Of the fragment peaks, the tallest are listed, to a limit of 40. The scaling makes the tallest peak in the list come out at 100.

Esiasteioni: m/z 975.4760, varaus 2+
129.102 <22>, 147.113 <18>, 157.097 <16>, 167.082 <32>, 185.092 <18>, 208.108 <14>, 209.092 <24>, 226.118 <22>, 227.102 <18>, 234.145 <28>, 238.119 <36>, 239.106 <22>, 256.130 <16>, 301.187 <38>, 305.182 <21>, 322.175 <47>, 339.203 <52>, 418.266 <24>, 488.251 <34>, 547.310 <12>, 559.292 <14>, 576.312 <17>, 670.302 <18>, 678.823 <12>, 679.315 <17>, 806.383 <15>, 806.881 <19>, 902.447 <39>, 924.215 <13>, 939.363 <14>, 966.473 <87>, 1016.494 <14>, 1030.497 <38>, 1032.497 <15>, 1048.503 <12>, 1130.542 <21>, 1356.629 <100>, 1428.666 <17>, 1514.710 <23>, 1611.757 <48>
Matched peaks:
- 147.113: y1 +K
- 234.145: y2 +S
- 305.182: y3 +A
- 418.266: y4 +L
- 547.310: y5 +E
- 902.447: y8 +PEE
- 1016.494: y9 +N
- 1130.542: y10 +N
- 1356.629: y12 +PE
- 678.823: y12++
- 1514.710: y14 +SA
- 1611.757: y15 +P
- 806.383: y15++
- 226.118: b2 +QP
- 339.203: b3 +L
- 1048.503: b10
- 129.102: y1-H2O
- 670.302: y12-NH3++
- 208.108: b2-H2O
- 209.092: b2-NH3
- 322.175: b3-NH3
- 576.312: b6-H2O
- 1030.497: b10-H2O
- 966.473: prec-H2O++
- 157.097: int(PS-CO)
- 167.082: int(PS-H2O)
- 185.092: int(PS)
- 227.102: int(PE)
- 238.119: int(PSA-H2O)
- 256.130: int(PSA)
- 806.881: y15++ M+1
Possible identities: {"QPLPSAPENNPEEELASK": "firm"}
Molecular formula: C83H132N22O32
Share of listed intensity explained: 83%
Backbone bonds with an ion: 12 of 17
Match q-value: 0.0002
Source protein: Aurora kinase A (AURKA, O14965)
Position in protein: 100-117
Protein's organism: Homo sapiens
Neutral mass: 1948.937 Da

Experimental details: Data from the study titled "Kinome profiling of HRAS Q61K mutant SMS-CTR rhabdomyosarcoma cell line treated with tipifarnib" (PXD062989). The sample was prepared from Homo sapiens. Conditions of this sample: strain: SMS-CTR; material: rhabdomyosarcoma cell line; genotype: HRAS Q61K mutant; extract: multiplexed kinase inhibitor bead enrichment. The digesting enzyme was trypsin. Setup: Q Exactive HF, HCD.